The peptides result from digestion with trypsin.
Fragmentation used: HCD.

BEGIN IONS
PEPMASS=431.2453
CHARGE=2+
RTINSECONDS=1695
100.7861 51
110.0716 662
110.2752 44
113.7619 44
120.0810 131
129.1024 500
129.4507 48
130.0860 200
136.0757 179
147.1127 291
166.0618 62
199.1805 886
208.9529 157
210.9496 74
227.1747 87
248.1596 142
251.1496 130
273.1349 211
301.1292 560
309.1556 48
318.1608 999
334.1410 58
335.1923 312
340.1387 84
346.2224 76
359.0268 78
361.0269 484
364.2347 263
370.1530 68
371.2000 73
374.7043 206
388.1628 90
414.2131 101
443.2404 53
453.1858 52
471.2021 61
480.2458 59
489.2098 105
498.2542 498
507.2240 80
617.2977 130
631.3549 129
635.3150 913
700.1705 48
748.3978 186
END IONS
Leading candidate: LIHYSTK, almost certain
Modifications: none | Theoretical neutral mass: 860.4756 Da | Backbone bonds with an ion: 6 of 6 | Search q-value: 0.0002
Marked peaks:
318.1608  y5(2+)
635.3150  y5
199.1805  a2
110.0716  imm(H)
301.1292  int HY
129.1024  y1-H2O
498.2542  y4
335.1923  y3
147.1127  y1
364.2347  b3
273.1349  int HY-CO
374.7043  y6(2+)
130.0860  y1-NH3
748.3978  y6
136.0757  imm(Y)
248.1596  y2
251.1496  int IH
617.2977  y5-H2O
489.2098  int HYST
414.2131  int IHY
388.1628  int HYS
227.1747  b2
346.2224  b3-H2O
370.1530  int HYS-H2O
480.2458  y4-H2O
309.1556  y5-H2O(2+)